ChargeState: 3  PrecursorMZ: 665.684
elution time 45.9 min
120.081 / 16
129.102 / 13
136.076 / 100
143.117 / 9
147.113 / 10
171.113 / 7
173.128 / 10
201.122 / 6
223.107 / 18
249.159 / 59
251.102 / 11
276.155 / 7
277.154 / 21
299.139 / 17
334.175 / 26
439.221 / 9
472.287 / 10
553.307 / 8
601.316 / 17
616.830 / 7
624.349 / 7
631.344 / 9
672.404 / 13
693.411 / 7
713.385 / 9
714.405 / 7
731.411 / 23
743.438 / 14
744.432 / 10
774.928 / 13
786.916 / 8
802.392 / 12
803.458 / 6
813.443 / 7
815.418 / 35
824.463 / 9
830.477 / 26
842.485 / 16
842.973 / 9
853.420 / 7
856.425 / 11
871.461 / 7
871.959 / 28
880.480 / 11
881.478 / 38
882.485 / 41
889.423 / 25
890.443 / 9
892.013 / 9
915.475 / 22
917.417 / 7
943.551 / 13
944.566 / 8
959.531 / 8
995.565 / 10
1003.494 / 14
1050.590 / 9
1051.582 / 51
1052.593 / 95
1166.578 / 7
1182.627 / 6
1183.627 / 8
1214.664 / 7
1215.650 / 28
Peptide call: KNEVLFVLYSSNPIDEK
How sure: 0.99
Mods: none | Elemental formula: C91H143N21O29 | Cleavages seen: 8 of 16 | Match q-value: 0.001 | Observed mass: 1994.030 Da
Peak identities:
y1: 147.113
y2: 276.155
y5: 601.316
y7: 802.392
y8: 889.423
b6: 731.411
b7: 830.477
b8: 943.551
b8^2: 472.287
y1-18: 129.102
b6-18: 713.385
b7-17: 813.443
Imm-F: 120.081
Imm-Y: 136.076

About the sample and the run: The enzyme used for digestion was trypsin. Mass spectrometer LTQ Orbitrap Elite, fragmentation HCD.